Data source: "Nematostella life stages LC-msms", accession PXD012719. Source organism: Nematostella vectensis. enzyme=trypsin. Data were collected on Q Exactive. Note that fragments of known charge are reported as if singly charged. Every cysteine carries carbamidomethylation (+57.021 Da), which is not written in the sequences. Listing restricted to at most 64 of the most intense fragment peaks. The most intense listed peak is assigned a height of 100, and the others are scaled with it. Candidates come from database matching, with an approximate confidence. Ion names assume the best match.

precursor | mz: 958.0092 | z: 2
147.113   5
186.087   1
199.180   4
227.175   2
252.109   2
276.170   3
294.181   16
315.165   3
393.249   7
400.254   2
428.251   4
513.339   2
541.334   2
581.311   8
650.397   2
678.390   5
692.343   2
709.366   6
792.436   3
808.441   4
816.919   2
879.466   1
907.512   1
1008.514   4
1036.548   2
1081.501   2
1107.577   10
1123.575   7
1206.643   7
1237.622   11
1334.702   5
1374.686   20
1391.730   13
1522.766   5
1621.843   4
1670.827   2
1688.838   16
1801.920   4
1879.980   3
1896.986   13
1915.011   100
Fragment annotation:
  147.113 y1 +K
  294.181 y2 +F
  393.249 y3 +V
  581.311 y5 +GM
  709.366 y6 +Q
  808.441 y7 +V
  907.512 y8 +V
  1036.548 y9 +E
  1123.575 y10 +S
  1237.622 y11 +N
  1374.686 y12 +H
  1688.838 y16
  1801.920 y17 +L
  227.175 b2 +IL
  428.251 b5 +GSG
  541.334 b6 +I
  678.390 b7 +H
  792.436 b8 +N
  879.466 b9 +S
  1008.514 b10 +E
  1107.577 b11 +V
  1206.643 b12 +V
  1334.702 b13 +Q
  1391.730 b14 +G
  1522.766 b15 +M
  1621.843 b16 +V
  276.170 y2-H2O
  692.343 y6-NH3
  1670.827 y16-H2O
  199.180 a2
  400.254 a5
  513.339 a6
  650.397 a7
  1915.011 precursor
  186.087 internal QG
  252.109 internal HN
  315.165 internal LGSG
Interpretation: ILGSGIHNSEVVQGMVFK
How sure: 99%
Other contenders: none
Modified residues: none; Matched intensity: 94%; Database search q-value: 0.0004; Species: Nematostella vectensis; Residues whose order the peaks leave open: G3-G5